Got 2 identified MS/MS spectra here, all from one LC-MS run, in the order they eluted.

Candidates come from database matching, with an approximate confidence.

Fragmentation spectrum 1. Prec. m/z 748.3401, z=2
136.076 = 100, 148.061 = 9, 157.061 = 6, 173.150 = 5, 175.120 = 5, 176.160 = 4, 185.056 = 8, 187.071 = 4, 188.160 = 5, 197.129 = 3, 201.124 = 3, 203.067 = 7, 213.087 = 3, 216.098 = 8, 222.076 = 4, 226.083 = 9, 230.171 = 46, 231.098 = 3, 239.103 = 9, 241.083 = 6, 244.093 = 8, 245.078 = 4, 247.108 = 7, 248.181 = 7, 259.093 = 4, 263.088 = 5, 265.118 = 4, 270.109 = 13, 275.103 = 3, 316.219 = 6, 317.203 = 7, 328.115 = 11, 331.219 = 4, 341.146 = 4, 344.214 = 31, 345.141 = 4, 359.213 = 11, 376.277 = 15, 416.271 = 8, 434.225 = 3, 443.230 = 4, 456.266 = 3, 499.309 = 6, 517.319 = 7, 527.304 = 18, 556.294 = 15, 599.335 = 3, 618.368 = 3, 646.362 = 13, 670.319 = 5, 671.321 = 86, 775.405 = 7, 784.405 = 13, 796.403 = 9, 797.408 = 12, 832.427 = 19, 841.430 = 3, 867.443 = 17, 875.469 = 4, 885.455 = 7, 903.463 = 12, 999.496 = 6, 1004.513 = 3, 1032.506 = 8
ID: [TMT6plex]-NPDDITNEEYG (high)
Theoretical neutral mass: 1494.6677 Da
Peaks accounted for:
136.076 → imm. Y
213.087 → int(PD)
216.098 → int(TN)
226.083 → int(NE-H2O)
230.171 → intact tag
231.098 → int(EE-CO)
239.103 → y2
241.083 → int(EE-H2O)
244.093 → int(NE)
259.093 → int(EE)
316.219 → a1
328.115 → int(PDD)
344.214 → b1
345.141 → int(TNE)
556.294 → b3
671.321 → b4
784.405 → b5
867.443 → b6-H2O
885.455 → b6
999.496 → b7

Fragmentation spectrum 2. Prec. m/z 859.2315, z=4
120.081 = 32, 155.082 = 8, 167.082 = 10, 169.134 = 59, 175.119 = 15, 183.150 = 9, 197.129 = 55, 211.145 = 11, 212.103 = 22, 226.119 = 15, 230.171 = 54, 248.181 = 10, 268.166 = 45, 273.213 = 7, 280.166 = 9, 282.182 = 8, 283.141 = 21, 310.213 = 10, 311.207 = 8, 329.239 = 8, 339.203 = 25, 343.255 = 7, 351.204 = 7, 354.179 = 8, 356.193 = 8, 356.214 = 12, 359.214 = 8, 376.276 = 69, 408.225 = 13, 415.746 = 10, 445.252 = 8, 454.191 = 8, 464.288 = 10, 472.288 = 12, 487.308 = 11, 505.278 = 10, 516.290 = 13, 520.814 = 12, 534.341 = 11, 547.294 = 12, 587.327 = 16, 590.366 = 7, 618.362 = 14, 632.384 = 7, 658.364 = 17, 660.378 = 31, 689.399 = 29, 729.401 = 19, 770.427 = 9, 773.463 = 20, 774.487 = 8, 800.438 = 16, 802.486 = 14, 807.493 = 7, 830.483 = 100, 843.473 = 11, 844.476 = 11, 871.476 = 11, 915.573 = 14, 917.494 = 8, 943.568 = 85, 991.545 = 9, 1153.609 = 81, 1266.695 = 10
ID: [TMT6plex]-ETSLLGLPVAAVPGALS[Phospho]PLAIPNAAAAAAAAAAGR picked at isotope +1 (fairly high)
Theoretical neutral mass: 3431.8744 Da
Peaks accounted for:
175.119 → y1
226.119 → int(PGA)
230.171 → intact tag
268.166 → int(GLP)
282.182 → int(PLA)
283.141 → int(PNA)
310.213 → int(LPV)
339.203 → int(PVAA)
354.179 → int(PNAA)
359.214 → b1
445.252 → y5
516.290 → y6
547.294 → b3
587.327 → y7
632.384 → a4
658.364 → y8
660.378 → b4
729.401 → y9
773.463 → b5
800.438 → y10
802.486 → a6
830.483 → b6
871.476 → y11
915.573 → a7
943.568 → b7
1153.609 → y14
1266.695 → y15

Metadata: Material from Mus musculus was analysed. The study asks which phosphorylation sites in mouse cortical neurons depend on the kinase SLK. Cultured neurons were transduced with control or shRNA against Slk lentivirus (5 replicates each), TMT10plex-labelled, combined, phospho-enriched and fractionated, so each run holds all conditions mixed. Neurons lysed in SDS buffer with phosphatase inhibitors, lyophilized, trypsin digested, TMT10plex labelled, pooled, phosphopeptide enriched, fractionated by hydrophilic ion chromatography, analysed by nano LC-MS/MS on a Q Exactive. Conditions of this sample: material: cultured cortical neurons; time: 14-15 days in vitro; medium: Basal Medium Eagle with B-27, FBS, glucose, L-glutamine; extract: phosphopeptide enrichment; mixed conditions: control vector (channels 126-128C) and Slk knockdown shRNA (channels 129N-131). Proteins were digested with trypsin. Peptides were fragmented with HCD and the spectra were recorded on Q Exactive.